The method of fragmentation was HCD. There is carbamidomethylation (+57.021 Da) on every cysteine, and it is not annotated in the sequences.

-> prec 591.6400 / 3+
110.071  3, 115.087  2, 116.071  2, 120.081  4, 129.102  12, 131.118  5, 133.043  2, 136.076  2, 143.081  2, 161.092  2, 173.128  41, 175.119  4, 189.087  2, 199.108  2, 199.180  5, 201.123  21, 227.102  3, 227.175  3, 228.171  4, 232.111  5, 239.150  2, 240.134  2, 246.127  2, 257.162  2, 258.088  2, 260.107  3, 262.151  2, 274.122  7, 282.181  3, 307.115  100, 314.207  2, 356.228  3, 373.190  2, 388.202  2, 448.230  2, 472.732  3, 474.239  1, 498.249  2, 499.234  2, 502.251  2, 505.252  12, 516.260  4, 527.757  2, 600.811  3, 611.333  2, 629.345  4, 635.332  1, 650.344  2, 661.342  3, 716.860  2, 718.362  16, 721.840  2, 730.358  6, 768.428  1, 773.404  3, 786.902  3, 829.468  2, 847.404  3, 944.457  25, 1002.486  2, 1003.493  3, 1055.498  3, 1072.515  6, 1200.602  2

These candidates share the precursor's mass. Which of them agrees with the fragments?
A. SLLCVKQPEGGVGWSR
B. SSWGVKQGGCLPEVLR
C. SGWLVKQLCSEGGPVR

Select A (SLLCVKQPEGGVGWSR). Counting the matched b and y ions gives 19 for A, 2 for B and 1 for C.

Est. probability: 99%
Explained peaks: 173.128 = a2+; 944.457 = y9+; 201.123 = b2+; 718.362 = y7+; 505.252 = y4+; 274.122 = int. LC; 1072.515 = y10+; 730.358 = y13++; 199.180 = int. LL-CO; 232.111 = int. CV-CO; 516.260 = int. CVKQ; 228.171 = int. VK; 175.119 = y1+; 847.404 = y8+; 786.902 = y14++; 472.732 = y9++; 227.102 = int. PE; 260.107 = int. CV; 227.175 = int. LL; 356.228 = int. VKQ; 1055.498 = y10-NH3+; 600.811 = y11++; 661.342 = y6+; 650.344 = y12++; 314.207 = b3+; 373.190 = int. LCV; 527.757 = y10-H2O++; 133.043 = immonium C(cam); 829.468 = b7+; 388.202 = int. CVK; 1200.602 = y11+; 448.230 = y3+; 246.127 = int. LC-CO; 199.108 = int. PE-CO; 257.162 = int. KQ; 262.151 = y2+; 721.840 = y13-NH3++; 474.239 = b4+